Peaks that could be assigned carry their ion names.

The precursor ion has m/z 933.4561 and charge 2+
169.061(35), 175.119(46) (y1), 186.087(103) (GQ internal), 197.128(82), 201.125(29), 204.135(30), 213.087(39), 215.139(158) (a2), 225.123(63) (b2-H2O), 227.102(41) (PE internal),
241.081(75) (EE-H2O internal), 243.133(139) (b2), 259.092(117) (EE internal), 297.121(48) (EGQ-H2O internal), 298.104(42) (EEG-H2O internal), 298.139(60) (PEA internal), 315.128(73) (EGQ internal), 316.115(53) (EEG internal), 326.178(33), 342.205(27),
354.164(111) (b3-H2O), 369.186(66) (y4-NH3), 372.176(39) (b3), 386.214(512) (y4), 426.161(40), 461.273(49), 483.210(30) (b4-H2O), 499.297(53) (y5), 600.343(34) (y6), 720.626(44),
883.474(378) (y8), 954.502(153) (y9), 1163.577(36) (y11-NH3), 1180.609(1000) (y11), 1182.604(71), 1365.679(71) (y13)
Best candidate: EIEEGQPEAPWTLPGGR
Confidence: near certain
Mods: none
Chemical formula: C82H124N22O28
Calculated monoisotopic mass: 1864.8955 Da
Error: +1.1 ppm
Share of listed intensity explained: 88%
Cleavages seen: 10 of 16
Source protein: Protein scribble homolog (SCRIB, Q14160)
Taxon: Homo sapiens
Precursor neutral mass: 1864.898 Da
Stretches of unproven order: E1-I2, G5-Q6, P7-E8, P10-W11, P14-G16

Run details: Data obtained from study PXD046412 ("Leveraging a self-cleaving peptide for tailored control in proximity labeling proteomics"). The sample was prepared from Homo sapiens. The sample: material: cells; extract: streptavidin pull-down of biotinylated proteins. The proteins underwent trypsin digestion. MS/MS acquired on Q Exactive HF. Fragment m/z values are singly charged equivalents where a charge could be assigned, and as recorded otherwise.